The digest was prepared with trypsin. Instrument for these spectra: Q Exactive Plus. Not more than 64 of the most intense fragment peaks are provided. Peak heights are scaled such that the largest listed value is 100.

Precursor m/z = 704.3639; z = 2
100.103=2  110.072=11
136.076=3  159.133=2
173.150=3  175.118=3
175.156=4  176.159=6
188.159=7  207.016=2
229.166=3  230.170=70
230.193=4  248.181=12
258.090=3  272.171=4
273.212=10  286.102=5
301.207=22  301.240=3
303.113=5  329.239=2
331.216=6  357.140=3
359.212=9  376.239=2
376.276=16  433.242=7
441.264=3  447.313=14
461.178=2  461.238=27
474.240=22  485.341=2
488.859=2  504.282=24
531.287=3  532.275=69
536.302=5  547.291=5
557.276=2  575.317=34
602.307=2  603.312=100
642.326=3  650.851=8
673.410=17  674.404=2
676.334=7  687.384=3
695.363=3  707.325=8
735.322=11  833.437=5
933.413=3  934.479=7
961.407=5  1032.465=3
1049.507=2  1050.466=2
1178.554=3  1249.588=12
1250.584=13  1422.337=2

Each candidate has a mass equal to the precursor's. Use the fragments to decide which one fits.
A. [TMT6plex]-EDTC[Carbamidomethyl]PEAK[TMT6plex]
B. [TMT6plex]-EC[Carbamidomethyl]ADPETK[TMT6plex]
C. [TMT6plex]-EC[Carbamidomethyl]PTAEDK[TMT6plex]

A, that is, [TMT6plex]-EDTC[Carbamidomethyl]PEAK[TMT6plex].

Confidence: high, 99%
Peak labels: 376.276 -> y1, 447.313 -> y2, 673.410 -> y4, 833.437 -> y5, 934.479 -> y6, 1049.507 -> y7, 359.212 -> b1, 474.240 -> b2, 735.322 -> b4, 961.407 -> b6, 1032.465 -> b7, 557.276 -> b3-18, 331.216 -> a1, 547.291 -> a3, 707.325 -> a4, 933.413 -> a6, 695.363 -> p-18(2+), 230.170 -> intact tag